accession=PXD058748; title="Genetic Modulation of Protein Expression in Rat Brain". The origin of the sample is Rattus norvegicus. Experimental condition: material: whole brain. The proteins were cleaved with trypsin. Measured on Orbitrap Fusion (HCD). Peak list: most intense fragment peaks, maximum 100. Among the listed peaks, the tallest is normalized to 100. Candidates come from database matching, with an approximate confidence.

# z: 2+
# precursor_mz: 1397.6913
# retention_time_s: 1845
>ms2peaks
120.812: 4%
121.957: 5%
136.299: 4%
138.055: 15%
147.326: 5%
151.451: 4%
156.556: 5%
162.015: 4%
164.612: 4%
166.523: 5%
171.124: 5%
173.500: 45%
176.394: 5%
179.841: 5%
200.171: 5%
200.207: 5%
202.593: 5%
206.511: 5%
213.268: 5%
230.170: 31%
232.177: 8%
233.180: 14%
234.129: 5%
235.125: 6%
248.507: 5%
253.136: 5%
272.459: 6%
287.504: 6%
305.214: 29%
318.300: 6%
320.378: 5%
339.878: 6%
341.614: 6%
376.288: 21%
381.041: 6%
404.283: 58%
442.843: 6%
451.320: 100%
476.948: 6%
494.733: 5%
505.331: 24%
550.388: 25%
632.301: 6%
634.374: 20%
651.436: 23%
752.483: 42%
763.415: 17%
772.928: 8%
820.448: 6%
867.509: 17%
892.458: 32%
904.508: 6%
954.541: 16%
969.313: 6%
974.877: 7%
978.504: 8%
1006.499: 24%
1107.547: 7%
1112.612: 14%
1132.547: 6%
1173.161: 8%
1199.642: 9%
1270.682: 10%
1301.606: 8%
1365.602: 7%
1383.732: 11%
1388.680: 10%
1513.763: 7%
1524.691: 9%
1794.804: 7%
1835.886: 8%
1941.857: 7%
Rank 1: [+304.2071]-VTEEENTSSGADASSASDTTVK[+304.2071]
Est. probability: 0.99
Mods: a TMTpro tag on the N-terminus and a TMTpro tag on K22; Monoisotopic mass: 2793.3649 Da; Precursor error: +1.1 ppm; Backbone bonds with an ion: 17 of 21; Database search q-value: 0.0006; Source protein: E3 SUMO-protein ligase RanBP2 (Ranbp2, A0A8I5YC36); Residues: 2066-2087; Neutral mass: 2793.368 Da; Order not shown by the fragments: G10-D12, S15-A16
Assigned peaks:
451.320 y1
550.388 y2
651.436 y3
752.483 y4
867.509 y5
954.541 y6
1112.612 y8
1199.642 y9
1270.682 y10
1513.763 y13
404.283 b1
505.331 b2
634.374 b3
763.415 b4
892.458 b5
1006.499 b6
1107.547 b7
1524.691 b12
376.288 a1
978.504 a6
1388.680 precursor-H2O++
305.214 cleaved tag